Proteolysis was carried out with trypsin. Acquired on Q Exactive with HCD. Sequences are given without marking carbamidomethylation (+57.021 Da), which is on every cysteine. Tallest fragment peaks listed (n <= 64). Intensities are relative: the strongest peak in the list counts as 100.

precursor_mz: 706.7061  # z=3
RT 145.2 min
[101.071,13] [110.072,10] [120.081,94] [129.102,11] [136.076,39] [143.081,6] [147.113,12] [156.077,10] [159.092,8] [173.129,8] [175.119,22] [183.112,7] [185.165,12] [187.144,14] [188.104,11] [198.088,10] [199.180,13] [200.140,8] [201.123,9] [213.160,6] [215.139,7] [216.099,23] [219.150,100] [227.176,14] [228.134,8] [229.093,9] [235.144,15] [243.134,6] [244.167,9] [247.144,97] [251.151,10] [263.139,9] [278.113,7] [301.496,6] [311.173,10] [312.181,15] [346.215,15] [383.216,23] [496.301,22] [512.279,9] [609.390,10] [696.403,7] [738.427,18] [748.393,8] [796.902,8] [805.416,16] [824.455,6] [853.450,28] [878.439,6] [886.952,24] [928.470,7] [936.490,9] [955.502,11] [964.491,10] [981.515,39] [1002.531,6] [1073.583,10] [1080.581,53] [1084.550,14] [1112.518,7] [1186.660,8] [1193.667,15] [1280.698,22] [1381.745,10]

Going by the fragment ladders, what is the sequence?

Neutral mass 2117.096 Da (precursor m/z 706.7061, 3+).

y ions in order from the C-terminus, measured from water plus a proton (19.018):
y1 175.119: +156.101 = R
y2 312.181: +137.062 = H
y3 383.216: +71.035 = A
y4 496.301: +113.085 = L/I
y5 609.390: +113.089 = L/I
y6 738.427: +129.037 = E
y7 853.450: +115.023 = D
y8 981.515: +128.065 = Q
y9 1080.581: +99.066 = V
y10 1193.667: +113.086 = L/I
y11 1280.698: +87.031 = S
y12 1381.745: +101.047 = T
Delta mass, final y ion to intact peptide (MH+): 736.36 = an open gap

b series read N-terminus first; origin at a proton (1.007):
b2 247.144: +246.137 = a gap that may be F + V (this step gives no order)
b3 346.215: +99.071 = V

b 346.215 plus y 1381.745 differs from the neutral mass plus two protons by 391.15 = an open gap

Putting the steps together: <gap 246.137>V<gap 391.15>TSLVQDELLAHR. This is not a full sequence. Mass does not tell L from I, so L stands for either.

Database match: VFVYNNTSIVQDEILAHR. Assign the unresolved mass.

VF weighs 246.137, for the gap of 246.137.
YNN weighs 391.149, for the gap of 391.15.
Whole peptide: calculated 2117.091 Da, measured 2117.096.

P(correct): 99%
Peak annotations: 219.15 -> a2 | 247.14 -> b2 | 120.08 -> imm F | 1080.58 -> y9 | 136.08 -> imm Y | 981.52 -> y8 | 853.45 -> y7 | 886.95 -> y15²⁺ | 383.22 -> y3 | 216.10 -> internal NT | 175.12 -> y1 | 1280.70 -> y11 | 496.30 -> y4 | 738.43 -> y6 | 805.42 -> y14²⁺ | 346.22 -> b3 | 235.14 -> internal VY-CO | 1193.67 -> y10 | 312.18 -> y2 | 227.18 -> internal IL | 101.07 -> imm Q | 199.18 -> internal IL-CO | 185.17 -> internal IV-CO | 188.10 -> internal NT-CO | 1381.75 -> y12 | 110.07 -> imm H | 609.39 -> y5 | 198.09 -> internal NT-H2O | 964.49 -> y8-NH3 | 936.49 -> y16²⁺ | 229.09 -> internal NN | 263.14 -> internal VY | 201.12 -> internal SI | 228.13 -> internal VQ | 200.14 -> internal VQ-CO | 748.39 -> y13²⁺ | 173.13 -> internal SI-CO | 796.90 -> y14-NH3²⁺ | 278.11 -> internal YN | 215.14 -> internal EI-CO | 183.11 -> internal SI-H2O | 878.44 -> y15-NH3²⁺ | 243.13 -> internal EI | 213.16 -> internal IV